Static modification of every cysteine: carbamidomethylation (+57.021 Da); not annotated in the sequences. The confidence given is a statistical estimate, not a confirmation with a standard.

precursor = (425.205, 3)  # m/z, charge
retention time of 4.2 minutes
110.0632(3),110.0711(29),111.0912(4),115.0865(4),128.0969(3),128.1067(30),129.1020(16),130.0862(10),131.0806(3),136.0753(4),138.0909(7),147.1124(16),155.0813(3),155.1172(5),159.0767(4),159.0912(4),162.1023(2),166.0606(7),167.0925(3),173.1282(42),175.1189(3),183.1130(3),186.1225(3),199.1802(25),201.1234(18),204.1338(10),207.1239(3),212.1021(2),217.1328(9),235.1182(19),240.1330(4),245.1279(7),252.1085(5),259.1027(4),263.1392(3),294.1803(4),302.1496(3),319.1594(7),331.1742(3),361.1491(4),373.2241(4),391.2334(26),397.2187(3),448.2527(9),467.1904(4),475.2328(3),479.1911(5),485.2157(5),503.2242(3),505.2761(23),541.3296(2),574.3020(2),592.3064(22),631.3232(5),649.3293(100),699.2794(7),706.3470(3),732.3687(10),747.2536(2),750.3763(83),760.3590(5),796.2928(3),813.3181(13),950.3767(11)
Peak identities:
* 110.0711 = imm(H)
* 199.1802 = a2
* 129.1020 = y1-H2O
* 147.1124 = y1
* 813.3181 = y7
* 950.3767 = y8
* 204.1338 = y2
* 130.0862 = y1-NH3
* 319.1594 = y3
* 699.2794 = y6
* 479.1911 = y4
* 136.0753 = imm(Y)
* 796.2928 = y7-NH3
* 186.1225 = y2-H2O
Peptide matches: {"LIPHNGYCDGK": "very strong, 99%"}
PTMs: only the fixed ones; Share of listed intensity explained: 23%; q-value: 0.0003; Observed mass: 1272.593 Da; Order taken from the database: L1-P3, G6-Y7

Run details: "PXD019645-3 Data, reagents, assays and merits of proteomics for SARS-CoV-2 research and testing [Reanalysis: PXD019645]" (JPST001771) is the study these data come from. Conditions of this sample: material: cells. The proteins were cleaved with trypsin. Mass spectrometer used: Orbitrap Fusion Lumos.